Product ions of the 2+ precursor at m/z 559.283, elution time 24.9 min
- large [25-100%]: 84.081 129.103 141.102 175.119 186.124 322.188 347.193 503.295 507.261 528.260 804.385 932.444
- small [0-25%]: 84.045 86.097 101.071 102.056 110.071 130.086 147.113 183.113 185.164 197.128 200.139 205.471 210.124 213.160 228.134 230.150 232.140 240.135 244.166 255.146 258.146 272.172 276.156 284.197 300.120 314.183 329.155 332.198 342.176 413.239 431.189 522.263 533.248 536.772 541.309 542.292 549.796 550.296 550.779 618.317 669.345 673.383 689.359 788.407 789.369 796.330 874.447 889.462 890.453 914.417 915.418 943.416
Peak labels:
175.12,y1 +R
503.30,y4 +SLQ
618.32,y5 +D
689.36,y6 +A
804.39,y7 +D
932.44,y8 +Q
186.12,b1 +[Carbamidomethyl]-K
314.18,b2 +Q
915.42,y8-NH3
84.05,imm Q-NH3
84.08,imm K-NH3
86.10,imm L/I
101.07,imm Q
Best match: [Carbamidomethyl]-KQDADSLQR
Posterior probability: 0.90
Other possibilities: none
PTMs: carbamidomethylation on the N-terminus; Chemical formula: C44H76N16O18; Calculated monoisotopic mass: 1116.5523 Da; Cleavages seen: 6 of 8; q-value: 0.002; Protein: Farnesyl pyrophosphate synthase (FDPS, P14324); Position in protein: 142-150; Species: Homo sapiens; Measured neutral mass: 1116.551 Da

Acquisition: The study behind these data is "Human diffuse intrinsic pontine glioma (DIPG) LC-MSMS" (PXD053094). Sample from Homo sapiens. Recorded for this sample: material: anti-Flag immunoprecipitate from whole-cell lysate; extract: Flag affinity pull-down, SDS-PAGE gel bands. The protease here was trypsin. MS instrument: Q Exactive HF | fragmentation: HCD.